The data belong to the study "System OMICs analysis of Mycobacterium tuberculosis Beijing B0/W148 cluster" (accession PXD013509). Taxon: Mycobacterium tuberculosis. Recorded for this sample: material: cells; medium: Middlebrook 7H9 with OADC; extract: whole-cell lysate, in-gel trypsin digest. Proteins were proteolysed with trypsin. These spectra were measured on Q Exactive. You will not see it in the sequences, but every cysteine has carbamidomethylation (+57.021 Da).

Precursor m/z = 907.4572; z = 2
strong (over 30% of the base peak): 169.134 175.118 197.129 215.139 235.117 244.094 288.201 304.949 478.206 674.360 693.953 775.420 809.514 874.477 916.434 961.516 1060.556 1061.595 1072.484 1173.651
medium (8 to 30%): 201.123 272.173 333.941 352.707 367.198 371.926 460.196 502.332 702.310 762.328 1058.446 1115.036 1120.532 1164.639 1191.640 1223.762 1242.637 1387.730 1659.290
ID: GYFGDTLVSVTGAGSGIGR
P(correct): 0.90
Molecular formula: C79H124N22O27
Theoretical neutral mass: 1812.9006 Da
Matched intensity: 29%
Cleavages seen: 7 of 18
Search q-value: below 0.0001
Species: Mycobacterium tuberculosis
Neutral mass: 1812.900 Da
Interpreted peaks:
mz,ion
175.118,y(1)+
674.360,y(8)+
775.420,y(9)+
874.477,y(10)+
961.516,y(11)+
1060.556,y(12)+
1173.651,y(13)+